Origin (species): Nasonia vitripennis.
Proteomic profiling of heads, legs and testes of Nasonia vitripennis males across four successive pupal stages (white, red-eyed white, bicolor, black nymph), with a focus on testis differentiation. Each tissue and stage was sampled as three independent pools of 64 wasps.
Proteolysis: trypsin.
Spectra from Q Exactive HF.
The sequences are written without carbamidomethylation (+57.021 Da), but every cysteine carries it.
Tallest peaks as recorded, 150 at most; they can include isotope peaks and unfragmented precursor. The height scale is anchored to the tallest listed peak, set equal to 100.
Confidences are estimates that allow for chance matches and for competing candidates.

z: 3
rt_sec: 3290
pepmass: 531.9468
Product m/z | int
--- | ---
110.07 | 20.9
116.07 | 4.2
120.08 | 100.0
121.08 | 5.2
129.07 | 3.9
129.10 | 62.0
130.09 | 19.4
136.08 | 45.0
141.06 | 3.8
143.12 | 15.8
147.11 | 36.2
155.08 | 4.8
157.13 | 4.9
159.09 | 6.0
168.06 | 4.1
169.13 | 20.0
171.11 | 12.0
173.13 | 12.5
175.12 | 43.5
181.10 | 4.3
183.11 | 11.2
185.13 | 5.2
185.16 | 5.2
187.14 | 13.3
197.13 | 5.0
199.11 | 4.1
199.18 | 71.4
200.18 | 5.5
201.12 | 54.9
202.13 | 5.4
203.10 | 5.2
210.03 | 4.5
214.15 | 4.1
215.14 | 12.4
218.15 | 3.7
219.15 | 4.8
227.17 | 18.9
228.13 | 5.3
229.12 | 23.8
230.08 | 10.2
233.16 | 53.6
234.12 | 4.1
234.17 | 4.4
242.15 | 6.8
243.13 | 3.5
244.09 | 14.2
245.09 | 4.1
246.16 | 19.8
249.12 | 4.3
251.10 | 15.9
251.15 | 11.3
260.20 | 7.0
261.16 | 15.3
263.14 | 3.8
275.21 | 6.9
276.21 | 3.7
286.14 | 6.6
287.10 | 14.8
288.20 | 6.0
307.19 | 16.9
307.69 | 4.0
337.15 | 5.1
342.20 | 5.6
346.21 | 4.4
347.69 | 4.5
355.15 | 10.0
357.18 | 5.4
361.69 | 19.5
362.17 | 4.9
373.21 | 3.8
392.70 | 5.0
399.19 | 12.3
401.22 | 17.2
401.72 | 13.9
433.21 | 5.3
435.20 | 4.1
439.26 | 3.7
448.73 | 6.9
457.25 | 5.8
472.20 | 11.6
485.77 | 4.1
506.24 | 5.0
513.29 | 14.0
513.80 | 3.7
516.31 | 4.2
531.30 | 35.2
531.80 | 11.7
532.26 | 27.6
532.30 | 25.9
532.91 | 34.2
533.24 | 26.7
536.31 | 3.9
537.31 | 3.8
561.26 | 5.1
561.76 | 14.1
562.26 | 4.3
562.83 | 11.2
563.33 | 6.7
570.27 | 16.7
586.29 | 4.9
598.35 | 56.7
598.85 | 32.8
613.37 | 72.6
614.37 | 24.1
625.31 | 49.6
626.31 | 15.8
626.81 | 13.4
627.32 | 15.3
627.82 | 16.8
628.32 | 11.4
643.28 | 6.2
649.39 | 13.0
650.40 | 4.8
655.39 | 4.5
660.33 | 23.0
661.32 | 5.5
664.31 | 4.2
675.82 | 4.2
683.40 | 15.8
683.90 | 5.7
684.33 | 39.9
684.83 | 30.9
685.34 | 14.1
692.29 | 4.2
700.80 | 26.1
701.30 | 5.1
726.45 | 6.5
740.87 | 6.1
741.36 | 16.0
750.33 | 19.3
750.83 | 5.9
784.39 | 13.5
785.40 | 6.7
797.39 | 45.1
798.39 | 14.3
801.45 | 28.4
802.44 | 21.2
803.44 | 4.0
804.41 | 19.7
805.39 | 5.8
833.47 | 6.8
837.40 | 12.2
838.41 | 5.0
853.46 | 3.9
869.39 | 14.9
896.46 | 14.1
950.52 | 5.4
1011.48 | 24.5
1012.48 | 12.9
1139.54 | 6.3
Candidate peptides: {"LLDLQDVHEENLR": "99%"}
Molecular formula: C68H112N20O24 | Precursor mass error: +1.7 ppm | Intensity explained: 22% | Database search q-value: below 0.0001
Interpreted peaks: 175.12 -> y1 +R, 288.20 -> y2 +L, 660.33 -> y5 +EEN, 797.39 -> y6 +H, 399.19 -> y6 2+, 896.46 -> y7 +V, 448.73 -> y7 2+, 1011.48 -> y8 +D, 506.24 -> y8 2+, 1139.54 -> y9 +Q, 570.27 -> y9 2+, 626.81 -> y10 2+ +L, 684.33 -> y11 2+ +D, 740.87 -> y12 2+ +L, 227.17 -> b2 +LL, 342.20 -> b3 +D, 561.26 -> y9-H2O 2+, 561.76 -> y9-NH3 2+, 675.82 -> y11-NH3 2+, 199.18 -> a2, 357.18 -> internal DLQ, 472.20 -> internal DLQD, 110.07 -> imm(H), 200.18 -> a2 M+1, 562.26 -> y9-NH3 2+ M+1, 684.83 -> y11 2+ M+1, 798.39 -> y6 M+1
Likely interfering peptide: IHLM(ox)NPM(ox)IPGLAGAK/3 at m/z 532.29, with 147.11 -> y1, 218.15 -> y2, 251.15 -> b2, 346.21 -> y4, 516.31 -> y6, 613.37 -> y7, 625.31 -> b5, 726.45 -> y8